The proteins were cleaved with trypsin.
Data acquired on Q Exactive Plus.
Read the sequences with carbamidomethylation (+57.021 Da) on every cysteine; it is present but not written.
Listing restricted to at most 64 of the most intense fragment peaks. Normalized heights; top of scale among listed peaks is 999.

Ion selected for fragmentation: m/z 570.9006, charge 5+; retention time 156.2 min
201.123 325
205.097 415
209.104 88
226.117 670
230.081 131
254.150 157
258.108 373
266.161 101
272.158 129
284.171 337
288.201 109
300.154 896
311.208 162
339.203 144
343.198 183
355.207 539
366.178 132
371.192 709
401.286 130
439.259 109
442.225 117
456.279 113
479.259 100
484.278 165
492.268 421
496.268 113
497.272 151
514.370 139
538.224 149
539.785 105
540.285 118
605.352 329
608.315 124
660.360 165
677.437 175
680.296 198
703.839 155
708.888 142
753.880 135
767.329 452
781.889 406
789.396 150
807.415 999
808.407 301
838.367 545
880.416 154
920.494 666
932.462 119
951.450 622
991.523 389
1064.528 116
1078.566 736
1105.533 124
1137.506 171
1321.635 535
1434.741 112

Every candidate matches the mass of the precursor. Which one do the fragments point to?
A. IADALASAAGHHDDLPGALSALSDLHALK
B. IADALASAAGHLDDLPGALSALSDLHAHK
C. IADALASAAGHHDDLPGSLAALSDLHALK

Select B (IADALASAAGHLDDLPGALSALSDLHAHK). The matched b and y ions number 3 for A, 17 for B and 3 for C.

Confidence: near certain, 99%
Assigned peaks: 201.12 = LS internal, 209.10 = HA internal, 226.12 = PGA internal, 258.11 = ADA internal, 266.16 = y(2)-H2O, 272.16 = a(3), 284.17 = y(2), 300.15 = b(3), 339.20 = LPGA internal, 343.20 = a(4), 355.21 = y(3), 366.18 = HLD internal, 371.19 = b(4), 456.28 = a(5), 484.28 = b(5), 492.27 = y(4), 496.27 = y(9)^2+, 497.27 = PGALSA internal, 539.79 = y(10)^2+, 540.29 = y(10)^2+ isotope, 605.35 = y(5), 660.36 = y(13)^2+, 708.89 = y(14)^2+, 789.40 = y(7)-H2O, 807.42 = y(7), 920.49 = y(8), 991.52 = y(9), 1078.57 = y(10), 1321.64 = b(14), 1434.74 = b(15)